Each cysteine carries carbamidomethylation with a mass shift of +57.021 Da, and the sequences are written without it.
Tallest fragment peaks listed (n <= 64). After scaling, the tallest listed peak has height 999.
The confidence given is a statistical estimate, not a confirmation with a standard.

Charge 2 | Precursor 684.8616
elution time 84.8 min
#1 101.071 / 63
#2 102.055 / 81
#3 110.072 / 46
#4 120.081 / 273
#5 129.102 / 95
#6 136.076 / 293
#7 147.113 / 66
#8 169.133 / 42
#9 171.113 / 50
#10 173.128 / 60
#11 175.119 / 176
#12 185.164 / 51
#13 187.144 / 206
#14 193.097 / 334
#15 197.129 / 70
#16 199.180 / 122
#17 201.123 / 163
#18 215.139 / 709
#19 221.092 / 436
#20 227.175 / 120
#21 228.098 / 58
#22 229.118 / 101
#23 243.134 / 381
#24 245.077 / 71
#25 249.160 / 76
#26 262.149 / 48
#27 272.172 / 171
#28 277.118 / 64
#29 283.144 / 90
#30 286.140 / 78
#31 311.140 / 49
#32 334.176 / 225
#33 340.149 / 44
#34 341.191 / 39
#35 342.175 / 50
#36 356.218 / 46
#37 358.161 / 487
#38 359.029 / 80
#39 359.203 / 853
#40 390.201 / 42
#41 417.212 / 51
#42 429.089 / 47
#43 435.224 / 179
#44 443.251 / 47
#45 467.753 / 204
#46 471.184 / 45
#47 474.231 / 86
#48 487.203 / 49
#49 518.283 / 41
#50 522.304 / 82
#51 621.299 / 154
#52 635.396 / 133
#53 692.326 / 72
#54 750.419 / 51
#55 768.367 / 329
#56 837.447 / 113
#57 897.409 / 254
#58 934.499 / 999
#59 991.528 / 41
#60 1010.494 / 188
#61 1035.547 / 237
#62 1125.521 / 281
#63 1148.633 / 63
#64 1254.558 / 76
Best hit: GYLTPSDIFISR
Estimated probability: 99%
Elemental formula: C63H97N15O19
Monoisotopic mass: 1367.7085 Da
Error: +0.1 ppm
Matched intensity: 37%
Bonds covered: 8 of 11
Source protein: Kinase, NEK (GL50803_0011390, A8BH18)
Measured neutral mass: 1367.709 Da
Termini: one end was not made by the enzyme
Residues the ladder does not order: G1-Y2, D7-I8, F9-I10
Explained peaks: {"imm. F": 120.081, "imm. Y": 136.076, "y1+": 175.119, "a2+": 193.097, "b2+": 221.092, "y2+": 262.149, "internal TPS": 286.140, "b3+": 334.176, "b4-H2O+": 417.212, "b4+": 435.224, "y8++": 467.753, "y4+": 522.304, "y6+": 750.419, "y7+": 837.447, "y8+": 934.499, "y9+": 1035.547, "y10+": 1148.633}

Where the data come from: The sample is from Giardia lamblia ATCC 50803. Experimental condition: material: trophozoite cells; medium: TYI-S-33; strain: WB-C6; genotype: parental, metronidazole sensitive. Digestion: trypsin. Spectra from Q Exactive Plus, fragmentation method HCD.